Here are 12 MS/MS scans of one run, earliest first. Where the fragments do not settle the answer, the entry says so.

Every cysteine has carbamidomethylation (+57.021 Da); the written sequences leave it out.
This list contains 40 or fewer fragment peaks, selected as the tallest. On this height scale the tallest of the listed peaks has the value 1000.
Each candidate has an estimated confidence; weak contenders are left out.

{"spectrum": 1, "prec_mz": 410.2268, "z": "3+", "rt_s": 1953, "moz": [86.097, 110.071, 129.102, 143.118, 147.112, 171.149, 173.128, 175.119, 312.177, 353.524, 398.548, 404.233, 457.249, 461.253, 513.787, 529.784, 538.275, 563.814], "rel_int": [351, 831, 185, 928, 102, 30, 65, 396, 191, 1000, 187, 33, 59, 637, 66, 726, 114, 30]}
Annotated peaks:
| m/z | ion |
|---|---|
| 175.119 | y1+ |
| 312.177 | y2+ |
| 538.275 | y4+ |
| 404.233 | y6++ |
| 461.253 | y7++ |
| 529.784 | y8++ |
| 353.524 | y8+++ |
| 143.118 | a2+ |
| 86.097 | imm L/I |
| 110.071 | imm H |
Putative peptide: GLHNLRPEHR
Match probability: 99%
PTMs: none | Matched intensity: 88% | Protein match: Riboflavin biosynthesis protein (ribF, Q88Q93)

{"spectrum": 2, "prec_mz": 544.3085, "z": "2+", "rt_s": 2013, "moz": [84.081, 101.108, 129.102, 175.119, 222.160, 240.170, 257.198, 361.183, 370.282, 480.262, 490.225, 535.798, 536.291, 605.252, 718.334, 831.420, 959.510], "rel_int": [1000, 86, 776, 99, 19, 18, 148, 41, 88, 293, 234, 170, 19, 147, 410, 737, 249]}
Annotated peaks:
| m/z | ion |
|---|---|
| 175.119 | y1+ |
| 361.183 | y3+ |
| 490.225 | y4+ |
| 605.252 | y5+ |
| 718.334 | y6+ |
| 831.420 | y7+ |
| 959.510 | y8+ |
| 480.262 | y8++ |
| 257.198 | b2+ |
| 370.282 | b3+ |
| 240.170 | b2-NH3+ |
| 101.108 | a1+ |
| 535.798 | precursor-NH3++ |
| 84.081 | imm K-NH3 |
Putative peptide: KKILDEGER
Match probability: 99%
PTMs: none | Matched intensity: 82% | Protein match: Large ribosomal subunit assembly factor BipA (typA, Q88CY5)

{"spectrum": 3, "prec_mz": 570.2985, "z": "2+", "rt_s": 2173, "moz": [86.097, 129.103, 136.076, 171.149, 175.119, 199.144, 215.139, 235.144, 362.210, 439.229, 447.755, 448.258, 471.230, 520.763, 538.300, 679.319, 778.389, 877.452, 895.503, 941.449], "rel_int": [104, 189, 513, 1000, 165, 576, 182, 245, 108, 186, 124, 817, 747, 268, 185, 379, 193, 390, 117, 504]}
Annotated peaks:
| m/z | ion |
|---|---|
| 175.119 | y1+ |
| 679.319 | y5+ |
| 778.389 | y6+ |
| 941.449 | y7+ |
| 471.230 | y7++ |
| 520.763 | y8++ |
| 199.144 | b2+ |
| 362.210 | b3+ |
| 877.452 | y7-CH4SO+ |
| 439.229 | y7-CH4SO++ |
| 171.149 | a2+ |
| 538.300 | precursor-CH4SO++ |
| 136.076 | imm Y |
Putative peptide: VVYVNKM(+15.99)DR
Match probability: 99%
PTMs: oxidation on M7 | Matched intensity: 75% | Protein match: Elongation factor G 1 (fusA, Q88QN8)

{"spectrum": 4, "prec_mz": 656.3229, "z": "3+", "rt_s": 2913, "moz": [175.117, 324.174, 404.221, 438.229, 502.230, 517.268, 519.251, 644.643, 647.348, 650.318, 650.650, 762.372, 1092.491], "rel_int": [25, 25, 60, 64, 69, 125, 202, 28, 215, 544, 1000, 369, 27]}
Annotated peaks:
| m/z | ion |
|---|---|
| 175.117 | y1+ |
| 404.221 | y3+ |
| 519.251 | y4+ |
| 647.348 | y5+ |
| 324.174 | y5++ |
| 762.372 | y6+ |
| 438.229 | y7++ |
| 517.268 | y9++ |
| 1092.491 | b11+ |
| 502.230 | y4-NH3+ |
| 650.318 | precursor-H2O+++ |
| 650.650 | precursor-NH3+++ |
Putative peptide: QGVYRGSGESALDKDQTR
Match probability: 90%
PTMs: none | Matched intensity: 99% | Protein match: Outer-membrane porin E (oprE, Q88R99)

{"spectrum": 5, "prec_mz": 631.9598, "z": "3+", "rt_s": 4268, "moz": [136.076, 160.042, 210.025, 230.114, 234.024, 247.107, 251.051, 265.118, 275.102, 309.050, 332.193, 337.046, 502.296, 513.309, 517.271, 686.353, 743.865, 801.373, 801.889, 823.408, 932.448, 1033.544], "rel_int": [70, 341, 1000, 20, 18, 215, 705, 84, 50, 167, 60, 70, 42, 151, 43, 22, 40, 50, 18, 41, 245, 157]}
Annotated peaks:
| m/z | ion |
|---|---|
| 332.193 | y3+ |
| 502.296 | y5+ |
| 513.309 | y10++ |
| 686.353 | y13++ |
| 743.865 | y14++ |
| 801.373 | y15++ |
| 275.102 | b2-H2O+ |
| 265.118 | a2+ |
| 136.076 | imm Y |
Putative peptide: EYDDACDPKQAVAVANK
Match probability: 90%
PTMs: only the fixed ones | Matched intensity: 16% | Protein match: Branched-chain amino acids ABC transporter-periplasmic leucine binding subunit (livK, Q88NR4)

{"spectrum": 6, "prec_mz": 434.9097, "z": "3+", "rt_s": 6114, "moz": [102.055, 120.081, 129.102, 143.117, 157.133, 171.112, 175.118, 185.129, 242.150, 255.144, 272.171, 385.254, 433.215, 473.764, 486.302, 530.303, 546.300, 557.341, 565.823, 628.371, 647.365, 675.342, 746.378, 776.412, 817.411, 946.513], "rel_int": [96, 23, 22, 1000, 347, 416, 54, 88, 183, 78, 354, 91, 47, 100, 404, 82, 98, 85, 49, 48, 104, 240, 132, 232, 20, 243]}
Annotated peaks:
| m/z | ion |
|---|---|
| 175.118 | y1+ |
| 272.171 | y2+ |
| 385.254 | y3+ |
| 486.302 | y4+ |
| 557.341 | y5+ |
| 628.371 | y6+ |
| 433.215 | b3+ |
| 546.300 | b4+ |
| 675.342 | b5+ |
| 746.378 | b6+ |
| 817.411 | b7+ |
| 255.144 | y2-NH3+ |
| 102.055 | imm E |
| 120.081 | imm F |
Putative peptide: FRELEAATIPR
Match probability: 99%
PTMs: none | Matched intensity: 38% | Protein match: Methionine ABC transporter, periplasmic binding protein (metQ, Q88RL7)
Probably co-isolated: AVALGIEDAVSKK (3+), giving b2+ 171.112, b3+ 242.150, y6+ 647.365, y7+ 776.412, y9+ 946.513

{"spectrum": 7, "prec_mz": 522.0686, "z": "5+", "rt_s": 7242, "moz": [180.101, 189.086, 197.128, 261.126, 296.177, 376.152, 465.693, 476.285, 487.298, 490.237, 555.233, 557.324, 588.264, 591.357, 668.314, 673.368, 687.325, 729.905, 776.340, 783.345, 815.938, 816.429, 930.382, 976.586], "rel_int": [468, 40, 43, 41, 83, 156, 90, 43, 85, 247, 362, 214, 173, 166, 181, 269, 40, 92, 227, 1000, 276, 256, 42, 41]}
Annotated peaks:
| m/z | ion |
|---|---|
| 591.357 | y5+ |
| 296.177 | y5++ |
| 976.586 | y9+ |
| 557.324 | y10++ |
| 673.368 | y12++ |
| 729.905 | y13++ |
| 815.938 | y15++ |
| 189.086 | b2+ |
| 776.340 | b8+ |
| 476.285 | y4-H2O+ |
Putative peptide: STGDKTADVTGDLTMHGVTKPVTFK
Match probability: 90%
PTMs: none | Matched intensity: 31% | Protein match: UPF0312 protein PP_4981 (PP_4981, Q88D47)
Probably co-isolated: LM(+15.99)DLGCYR (2+), giving b2+ 261.126, b3+ 376.152, y4+ 555.233, y5+ 668.314, y6+ 783.345, y7+ 930.382

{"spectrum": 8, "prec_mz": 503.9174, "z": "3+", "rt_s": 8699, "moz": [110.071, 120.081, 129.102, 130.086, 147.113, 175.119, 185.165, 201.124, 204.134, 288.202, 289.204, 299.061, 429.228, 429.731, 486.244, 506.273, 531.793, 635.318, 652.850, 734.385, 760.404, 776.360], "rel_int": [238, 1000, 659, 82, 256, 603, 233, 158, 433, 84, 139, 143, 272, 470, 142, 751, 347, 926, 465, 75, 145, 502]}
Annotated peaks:
| m/z | ion |
|---|---|
| 175.119 | y1+ |
| 288.202 | y2+ |
| 506.273 | y4+ |
| 635.318 | y5+ |
| 734.385 | y6+ |
| 776.360 | b7+ |
| 120.081 | b2-H2O++ |
Putative peptide: KQGEFGEVESMLR
Match probability: 90%
PTMs: none | Matched intensity: 49% | Protein match: Uncharacterized protein (PP_2292, Q88KJ8)

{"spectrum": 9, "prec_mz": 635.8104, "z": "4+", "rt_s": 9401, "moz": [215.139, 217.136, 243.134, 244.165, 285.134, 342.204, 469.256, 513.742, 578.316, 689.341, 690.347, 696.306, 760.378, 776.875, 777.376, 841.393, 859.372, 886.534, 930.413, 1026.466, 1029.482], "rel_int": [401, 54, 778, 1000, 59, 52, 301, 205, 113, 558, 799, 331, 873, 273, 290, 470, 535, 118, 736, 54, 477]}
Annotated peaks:
| m/z | ion |
|---|---|
| 244.165 | y2+ |
| 690.347 | y6+ |
| 776.875 | y14++ |
| 841.393 | y15++ |
| 285.134 | b2+ |
| 469.256 | b4+ |
| 689.341 | b6+ |
| 760.378 | b7+ |
| 777.376 | y14++ isotope |
Putative peptide: HFALYGAVEGGRDYNTVDMSLPK
Match probability: 90%
PTMs: none | Matched intensity: 55% | Protein match: Periplasmic beta-glucosidase (bglX, Q88N13)

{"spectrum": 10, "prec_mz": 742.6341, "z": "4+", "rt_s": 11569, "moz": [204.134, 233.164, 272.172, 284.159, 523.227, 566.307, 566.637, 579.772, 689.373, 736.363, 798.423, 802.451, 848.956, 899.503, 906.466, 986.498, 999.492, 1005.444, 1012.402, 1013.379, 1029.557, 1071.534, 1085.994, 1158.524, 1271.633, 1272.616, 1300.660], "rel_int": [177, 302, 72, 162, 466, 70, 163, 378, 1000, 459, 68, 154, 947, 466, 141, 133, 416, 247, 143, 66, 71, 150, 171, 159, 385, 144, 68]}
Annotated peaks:
| m/z | ion |
|---|---|
| 204.134 | y2+ |
| 802.451 | y7+ |
| 899.503 | y8+ |
| 1300.660 | y11+ |
| 848.956 | y15++ |
| 566.307 | y15+++ |
| 523.227 | b9++ |
| 1158.524 | b10+ |
| 579.772 | b10++ |
| 1271.633 | b11+ |
| 284.159 | int. PSV |
Putative peptide: GHKAQMNYDLIPSVIYTHPEIAWVGK
Match probability: 90%
PTMs: none | Matched intensity: 48%

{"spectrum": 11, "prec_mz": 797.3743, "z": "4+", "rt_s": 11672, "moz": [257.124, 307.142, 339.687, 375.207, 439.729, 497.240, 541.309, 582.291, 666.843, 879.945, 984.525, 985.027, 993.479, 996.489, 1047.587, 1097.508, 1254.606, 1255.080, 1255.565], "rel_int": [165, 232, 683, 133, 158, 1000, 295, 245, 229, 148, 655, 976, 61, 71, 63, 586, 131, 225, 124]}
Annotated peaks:
| m/z | ion |
|---|---|
| 307.142 | y2+ |
| 1097.508 | y18++ |
| 1255.080 | y21++ |
| 541.309 | b5+ |
| 339.687 | b6++ |
| 375.207 | b7++ |
| 439.729 | b8++ |
| 993.479 | b9+ |
| 497.240 | b9++ |
| 1254.606 | b22++ |
Putative peptide: RVDAVHAEDPEALIRADMLEEFEQDCK
Match probability: 90%
PTMs: only the fixed ones | Matched intensity: 57% | Protein match: Uncharacterized protein (PP_3699, Q88GM2)

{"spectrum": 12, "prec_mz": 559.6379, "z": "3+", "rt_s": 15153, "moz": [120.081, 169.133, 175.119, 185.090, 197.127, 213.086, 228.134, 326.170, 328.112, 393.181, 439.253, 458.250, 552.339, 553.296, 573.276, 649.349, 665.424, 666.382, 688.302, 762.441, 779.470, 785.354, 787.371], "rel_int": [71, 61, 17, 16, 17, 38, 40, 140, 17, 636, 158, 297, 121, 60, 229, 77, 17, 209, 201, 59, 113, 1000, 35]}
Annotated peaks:
| m/z | ion |
|---|---|
| 175.119 | y1+ |
| 458.250 | y3+ |
| 573.276 | y4+ |
| 688.302 | y5+ |
| 785.354 | y6+ |
| 393.181 | y6++ |
| 228.134 | b2+ |
| 553.296 | b5+ |
| 666.382 | b6+ |
| 779.470 | b7+ |
| 649.349 | b6-NH3+ |
| 762.441 | b7-NH3+ |
| 169.133 | int. PV-CO |
| 185.090 | int. PD-CO |
| 197.127 | int. PV |
| 213.086 | int. PD |
| 326.170 | int. PVE |
| 328.112 | int. PDD |
| 439.253 | int. PVEL |
| 552.339 | int. PVELL |
| 665.424 | int. PVELLI |
Putative peptide: LNPVELLIPDDWPR
Match probability: 50%
Close rivals: INPVELLIPDDWPR (50%)
Leucine and isoleucine cannot be told apart here.

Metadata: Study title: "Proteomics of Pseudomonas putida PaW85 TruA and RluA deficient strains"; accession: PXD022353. Species: Pseudomonas putida KT2440. Experimental condition: strain: PaW85 (KT2440 isogenic); material: whole cells; genotype: wild type; medium: M9 glucose + casamino acids; time: mid-log phase. Digested with trypsin. Spectra were acquired on LTQ Orbitrap XL.